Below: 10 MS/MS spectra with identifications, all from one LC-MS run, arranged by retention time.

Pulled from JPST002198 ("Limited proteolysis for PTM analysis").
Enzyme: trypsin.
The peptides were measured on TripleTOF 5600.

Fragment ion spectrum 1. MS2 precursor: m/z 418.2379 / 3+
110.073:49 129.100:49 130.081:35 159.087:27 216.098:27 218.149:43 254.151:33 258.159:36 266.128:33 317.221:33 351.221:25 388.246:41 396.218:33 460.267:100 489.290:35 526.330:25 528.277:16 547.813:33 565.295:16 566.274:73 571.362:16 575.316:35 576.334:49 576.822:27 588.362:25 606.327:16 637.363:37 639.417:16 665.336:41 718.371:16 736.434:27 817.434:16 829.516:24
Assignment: TGGAHAAVVTAVAK
Confidence in the match: 0.99
Molecular formula: C54H93N17O17; Theoretical neutral mass: 1251.6935 Da; Backbone bonds with an ion: 8 of 13; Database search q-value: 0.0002; Neutral mass: 1251.692 Da
Peak assignments:
110.073 49 immonium H
129.100 49 unknown
130.081 35 unknown
159.087 27 unknown
216.098 27 b3
218.149 43 y2
254.151 33 unknown
258.159 36 unknown
266.128 33 unknown
317.221 33 y3
351.221 25 unknown
388.246 41 unknown
396.218 33 unknown
460.267 100 unknown
489.290 35 unknown
526.330 25 unknown
528.277 16 unknown
547.813 33 y12(2+)
565.295 16 unknown
566.274 73 b7
571.362 16 unknown
575.316 35 unknown
576.334 49 y13(2+)
576.822 27 unknown
588.362 25 y6
606.327 16 unknown
637.363 37 unknown
639.417 16 unknown
665.336 41 b8
718.371 16 unknown
736.434 27 unknown
817.434 16 unknown
829.516 24 y9

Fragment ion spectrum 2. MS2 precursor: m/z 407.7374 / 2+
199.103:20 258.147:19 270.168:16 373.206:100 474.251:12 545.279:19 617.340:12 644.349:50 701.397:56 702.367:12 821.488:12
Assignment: LGVATPEK
Confidence in the match: 0.90
Molecular formula: C36H63N9O12; Theoretical neutral mass: 813.4596 Da; Backbone bonds with an ion: 3 of 7; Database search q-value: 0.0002; Neutral mass: 813.460 Da
Peak assignments:
199.103 20 unknown
258.147 19 y2-H2O
270.168 16 unknown
373.206 100 y3
474.251 12 y4
545.279 19 unknown
617.340 12 unknown
644.349 50 y6
701.397 56 unknown
702.367 12 unknown
821.488 12 unknown

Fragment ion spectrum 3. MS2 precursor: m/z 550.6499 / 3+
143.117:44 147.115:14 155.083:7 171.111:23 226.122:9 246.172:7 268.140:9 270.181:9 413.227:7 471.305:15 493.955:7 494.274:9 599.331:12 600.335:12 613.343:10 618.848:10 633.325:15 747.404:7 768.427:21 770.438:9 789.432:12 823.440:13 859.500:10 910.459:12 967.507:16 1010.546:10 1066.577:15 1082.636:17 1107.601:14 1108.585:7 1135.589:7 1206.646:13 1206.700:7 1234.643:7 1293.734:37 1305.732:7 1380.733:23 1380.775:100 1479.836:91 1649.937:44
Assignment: AVVSGAQRLPAEGPAVK
Confidence in the match: 0.90
Molecular formula: C72H124N22O22; Theoretical neutral mass: 1648.9261 Da; Backbone bonds with an ion: 8 of 16; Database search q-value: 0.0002; Neutral mass: 1648.928 Da
Peak assignments:
143.117 44 a2
147.115 14 y1
155.083 7 int GP
171.111 23 b2
226.122 9 int GPA
246.172 7 unknown
268.140 9 unknown
270.181 9 b3
413.227 7 int GAQR
471.305 15 unknown
493.955 7 unknown
494.274 9 unknown
599.331 12 unknown
600.335 12 y6
613.343 10 b7
618.848 10 b13(2+)
633.325 15 unknown
747.404 7 unknown
768.427 21 y8
770.438 9 unknown
789.432 12 unknown
823.440 13 unknown
859.500 10 unknown
910.459 12 unknown
967.507 16 unknown
1010.546 10 unknown
1066.577 15 unknown
1082.636 17 unknown
1107.601 14 unknown
1108.585 7 unknown
1135.589 7 unknown
1206.646 13 unknown
1206.700 7 unknown
1234.643 7 unknown
1293.734 37 y13
1305.732 7 unknown
1380.733 23 unknown
1380.775 100 y14
1479.836 91 y15
1649.937 44 prec

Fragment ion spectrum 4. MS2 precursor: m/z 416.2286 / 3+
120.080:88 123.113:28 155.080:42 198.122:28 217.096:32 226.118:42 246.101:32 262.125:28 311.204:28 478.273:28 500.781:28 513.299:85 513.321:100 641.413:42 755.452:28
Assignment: VFNMNKPGALR
Confidence in the match: 0.90
Molecular formula: C55H91N17O14S; Theoretical neutral mass: 1245.6652 Da; Backbone bonds with an ion: 4 of 10; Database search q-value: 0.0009; Neutral mass: 1245.664 Da
Peak assignments:
120.080 88 immonium F
123.113 28 unknown
155.080 42 int PG
198.122 28 unknown
217.096 32 unknown
226.118 42 int PGA
246.101 32 unknown
262.125 28 unknown
311.204 28 unknown
478.273 28 unknown
500.781 28 y9(2+)
513.299 85 unknown
513.321 100 y5
641.413 42 y6
755.452 28 y7

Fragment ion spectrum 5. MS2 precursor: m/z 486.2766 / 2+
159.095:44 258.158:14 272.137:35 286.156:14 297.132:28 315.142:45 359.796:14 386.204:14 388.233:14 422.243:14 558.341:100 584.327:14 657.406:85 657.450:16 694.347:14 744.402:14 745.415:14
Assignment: GAWVAVVNR
Confidence in the match: 0.98
Molecular formula: C44H70N14O11; Theoretical neutral mass: 970.5348 Da; Backbone bonds with an ion: 4 of 8; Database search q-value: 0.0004; Neutral mass: 970.539 Da
Peak assignments:
159.095 44 immonium W
258.158 14 unknown
272.137 35 y2-NH3
286.156 14 int WV
297.132 28 b3-H2O
315.142 45 b3
359.796 14 unknown
386.204 14 unknown
388.233 14 y3
422.243 14 y7(2+)
558.341 100 y5
584.327 14 b6
657.406 85 y6
657.450 16 unknown
694.347 14 unknown
744.402 14 unknown
745.415 14 unknown

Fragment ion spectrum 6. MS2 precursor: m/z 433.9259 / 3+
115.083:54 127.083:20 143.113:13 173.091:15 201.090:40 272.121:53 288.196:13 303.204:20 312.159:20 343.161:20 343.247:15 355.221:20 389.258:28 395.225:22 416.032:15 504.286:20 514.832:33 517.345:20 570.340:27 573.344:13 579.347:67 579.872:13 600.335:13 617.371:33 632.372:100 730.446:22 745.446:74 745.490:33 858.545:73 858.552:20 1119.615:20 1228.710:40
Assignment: AAEAVIIDTIRK
Confidence in the match: 0.99
Molecular formula: C57H102N16O18; Theoretical neutral mass: 1298.7558 Da; Backbone bonds with an ion: 8 of 11; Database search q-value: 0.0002; Neutral mass: 1298.756 Da
Peak assignments:
115.083 54 unknown
127.083 20 unknown
143.113 13 unknown
173.091 15 unknown
201.090 40 unknown
272.121 53 b3
288.196 13 unknown
303.204 20 unknown
312.159 20 unknown
343.161 20 b4
343.247 15 unknown
355.221 20 unknown
389.258 28 unknown
395.225 22 unknown
416.032 15 unknown
504.286 20 unknown
514.832 33 y9(2+)
517.345 20 y4
570.340 27 y10-H2O(2+)
573.344 13 unknown
579.347 67 y10(2+)
579.872 13 unknown
600.335 13 unknown
617.371 33 unknown
632.372 100 y5
730.446 22 unknown
745.446 74 y6
745.490 33 unknown
858.545 73 y7
858.552 20 unknown
1119.615 20 unknown
1228.710 40 y11

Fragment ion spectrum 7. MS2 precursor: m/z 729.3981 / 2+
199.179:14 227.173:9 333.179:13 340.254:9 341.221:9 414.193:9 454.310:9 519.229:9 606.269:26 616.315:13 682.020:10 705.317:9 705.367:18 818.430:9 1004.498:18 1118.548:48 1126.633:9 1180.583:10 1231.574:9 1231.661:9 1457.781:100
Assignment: LLINGELVSGEGEK
Confidence in the match: 0.90
Molecular formula: C63H108N16O23; Theoretical neutral mass: 1456.7773 Da; Backbone bonds with an ion: 6 of 13; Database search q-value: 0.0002; Neutral mass: 1456.782 Da
Peak assignments:
199.179 14 a2
227.173 9 b2
333.179 13 y3
340.254 9 b3
341.221 9 int LIN
414.193 9 unknown
454.310 9 b4
519.229 9 unknown
606.269 26 y6
616.315 13 y12(2+)
682.020 10 unknown
705.317 9 unknown
705.367 18 unknown
818.430 9 y8
1004.498 18 y10
1118.548 48 y11
1126.633 9 unknown
1180.583 10 unknown
1231.574 9 unknown
1231.661 9 unknown
1457.781 100 unknown

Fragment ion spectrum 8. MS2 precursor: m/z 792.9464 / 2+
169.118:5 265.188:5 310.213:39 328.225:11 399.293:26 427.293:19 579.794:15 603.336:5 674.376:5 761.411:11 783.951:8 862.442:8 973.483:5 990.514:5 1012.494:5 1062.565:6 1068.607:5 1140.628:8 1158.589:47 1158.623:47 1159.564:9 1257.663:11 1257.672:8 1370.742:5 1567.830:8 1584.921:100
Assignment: LTIVPAQTSAEDVLK
Confidence in the match: 0.99
Molecular formula: C70H121N17O24; Theoretical neutral mass: 1583.8770 Da; Backbone bonds with an ion: 8 of 14; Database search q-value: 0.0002; Neutral mass: 1583.878 Da
Peak assignments:
169.118 5 unknown
265.188 5 unknown
310.213 39 b3-H2O
328.225 11 b3
399.293 26 unknown
427.293 19 b4
579.794 15 y11(2+)
603.336 5 y5
674.376 5 y6
761.411 11 y7
783.951 8 prec-H2O(2+)
862.442 8 y8
973.483 5 y9-NH3
990.514 5 y9
1012.494 5 unknown
1062.565 6 unknown
1068.607 5 unknown
1140.628 8 unknown
1158.589 47 y11
1158.623 47 unknown
1159.564 9 unknown
1257.663 11 unknown
1257.672 8 y12
1370.742 5 y13
1567.830 8 unknown
1584.921 100 unknown

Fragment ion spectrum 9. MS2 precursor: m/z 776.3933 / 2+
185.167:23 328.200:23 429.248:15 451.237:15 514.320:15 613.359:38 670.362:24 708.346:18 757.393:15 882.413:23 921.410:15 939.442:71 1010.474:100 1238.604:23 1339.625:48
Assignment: VITDIAGSSAWFER
Confidence in the match: 0.99
Molecular formula: C70H106N18O22; Theoretical neutral mass: 1550.7729 Da; Backbone bonds with an ion: 7 of 13; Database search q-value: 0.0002; Neutral mass: 1550.772 Da
Peak assignments:
185.167 23 a2
328.200 23 unknown
429.248 15 unknown
451.237 15 y3
514.320 15 unknown
613.359 38 b6
670.362 24 unknown
708.346 18 y5
757.393 15 unknown
882.413 23 y7
921.410 15 y8-H2O
939.442 71 y8
1010.474 100 y9
1238.604 23 y11
1339.625 48 y12

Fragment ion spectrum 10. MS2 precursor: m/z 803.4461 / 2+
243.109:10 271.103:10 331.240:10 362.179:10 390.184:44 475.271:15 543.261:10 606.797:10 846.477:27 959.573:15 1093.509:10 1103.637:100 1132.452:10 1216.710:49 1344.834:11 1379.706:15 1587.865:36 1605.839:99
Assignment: FNQIGSLTETLAAIK
Confidence in the match: 0.90
Molecular formula: C72H120N18O23; Theoretical neutral mass: 1604.8774 Da; Backbone bonds with an ion: 5 of 14; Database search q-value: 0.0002; Neutral mass: 1604.878 Da
Peak assignments:
243.109 10 int NQ
271.103 10 unknown
331.240 10 y3
362.179 10 a3
390.184 44 b3
475.271 15 unknown
543.261 10 b5-NH3
606.797 10 unknown
846.477 27 y8
959.573 15 y9
1093.509 10 unknown
1103.637 100 y11
1132.452 10 unknown
1216.710 49 y12
1344.834 11 unknown
1379.706 15 unknown
1587.865 36 unknown
1605.839 99 unknown